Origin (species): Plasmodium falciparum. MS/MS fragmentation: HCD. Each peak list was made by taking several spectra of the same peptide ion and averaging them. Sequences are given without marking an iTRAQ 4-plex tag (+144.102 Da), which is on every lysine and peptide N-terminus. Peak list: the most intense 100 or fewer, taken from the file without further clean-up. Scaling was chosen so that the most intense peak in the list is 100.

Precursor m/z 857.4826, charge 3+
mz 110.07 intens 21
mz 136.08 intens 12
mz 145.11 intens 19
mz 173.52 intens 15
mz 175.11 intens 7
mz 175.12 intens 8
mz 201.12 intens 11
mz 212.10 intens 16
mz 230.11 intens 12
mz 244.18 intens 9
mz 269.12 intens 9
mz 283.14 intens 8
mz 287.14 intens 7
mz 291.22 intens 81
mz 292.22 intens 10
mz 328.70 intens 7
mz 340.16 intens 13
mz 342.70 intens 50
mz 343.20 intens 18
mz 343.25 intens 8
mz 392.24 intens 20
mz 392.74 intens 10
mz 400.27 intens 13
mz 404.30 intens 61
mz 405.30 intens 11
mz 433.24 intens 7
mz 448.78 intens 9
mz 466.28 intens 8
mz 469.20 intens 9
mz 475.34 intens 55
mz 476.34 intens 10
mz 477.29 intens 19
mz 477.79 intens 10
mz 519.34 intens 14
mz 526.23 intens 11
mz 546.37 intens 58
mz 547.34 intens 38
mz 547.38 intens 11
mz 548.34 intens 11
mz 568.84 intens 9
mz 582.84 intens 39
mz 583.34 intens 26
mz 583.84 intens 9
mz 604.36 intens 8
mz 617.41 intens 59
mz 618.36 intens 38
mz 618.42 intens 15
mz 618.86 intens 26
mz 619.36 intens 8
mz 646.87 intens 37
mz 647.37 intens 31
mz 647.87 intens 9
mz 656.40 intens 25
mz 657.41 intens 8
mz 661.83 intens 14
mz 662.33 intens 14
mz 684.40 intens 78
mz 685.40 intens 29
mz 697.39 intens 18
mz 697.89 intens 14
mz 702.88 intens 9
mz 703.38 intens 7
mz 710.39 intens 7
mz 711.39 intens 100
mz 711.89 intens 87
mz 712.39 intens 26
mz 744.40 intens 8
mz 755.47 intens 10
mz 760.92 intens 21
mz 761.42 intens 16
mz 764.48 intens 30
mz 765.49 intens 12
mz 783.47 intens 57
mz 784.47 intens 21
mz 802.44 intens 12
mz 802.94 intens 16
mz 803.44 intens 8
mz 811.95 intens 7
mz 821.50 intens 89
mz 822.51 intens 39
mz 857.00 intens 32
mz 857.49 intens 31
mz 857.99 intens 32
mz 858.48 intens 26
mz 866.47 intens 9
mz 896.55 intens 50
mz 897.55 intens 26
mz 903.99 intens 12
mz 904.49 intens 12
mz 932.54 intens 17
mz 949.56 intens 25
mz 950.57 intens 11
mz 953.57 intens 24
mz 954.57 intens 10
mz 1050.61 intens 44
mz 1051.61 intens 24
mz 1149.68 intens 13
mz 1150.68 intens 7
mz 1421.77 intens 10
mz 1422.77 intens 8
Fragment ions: 711.39 (b13(2+)), 821.50 (y7), 711.89 (b13(2+) 13C), 291.22 (y1), 684.40 (b5), 404.30 (y2), 617.41 (y5), 546.37 (y4), 783.47 (b6), 475.34 (y3), 896.55 (b7), 342.70 (b5(2+)), 582.84 (b10(2+)), 822.51 (y7 13C), 547.34 (b4), 618.36 (b11(2+)), 646.87 (b12(2+)), 857.49 (precursor(3+)), 647.37 (b12(2+) 13C), 764.48 (y6), 685.40 (b5 13C), 583.34 (b10(2+) 13C), 897.55 (b7 13C), 712.39 (b13(2+) 13C2), 618.86 (b11(2+) 13C), 949.56 (y8), 656.40 (a5), 953.57 (b8), 110.07 (imm(H)), 784.47 (b6 13C), 760.92 (b14(2+)), 392.24 (b6(2+)), 477.29 (b8(2+)), 145.11 (cleaved tag), 343.20 (b5(2+) 13C), 932.54 (y8-NH3), 761.42 (b14(2+) 13C), 802.94 (b15-H2O(2+) 13C), 212.10 (int(PN)), 618.42 (y5 13C), 519.34 (a4), 340.16 (int(GPNA)), 400.27 (b3), 1149.68 (y10), 802.44 (b15-H2O(2+)), 903.99 (b17(2+)), 230.11 (int(TQ)), 765.49 (y6 13C), 904.49 (b17(2+) 13C), 548.34 (b4 13C), 547.38 (y4 13C), 201.12 (int(VT)), 950.57 (y8 13C), 405.30 (y2 13C), 477.79 (b8(2+) 13C), 954.57 (b8 13C), 476.34 (y3 13C), 755.47 (a6), 1421.77 (b13), 292.22 (y1 13C), 392.74 (b6(2+) 13C), 244.18 (b1), 702.88 (b13-NH3(2+)), 269.12 (int(GPN)), 583.84 (b10(2+) 13C2), 866.47 (b16-H2O(2+)), 647.87 (b12(2+) 13C2), 448.78 (b7(2+)), 469.20 (int(PNAGE)), 657.41 (a5 13C), 803.44 (b15-H2O(2+) 13C2), 283.14 (int(PNA)), 343.25 (b2), 1422.77 (b13 13C), 619.36 (b11(2+) 13C2), 287.14 (int(TQG)), 703.38 (b13-NH3(2+) 13C), 1150.68 (y10 13C)
Top hit: VVGFHVLGPNAGEVTQGFAAALK
Estimated confidence: confident
Other contenders: none found
Formula: C113[13C]6H188N30[15N]2O31
Calculated monoisotopic mass: 2569.4260 Da
Matched intensity: 85%
Order not shown by the fragments: P9-N10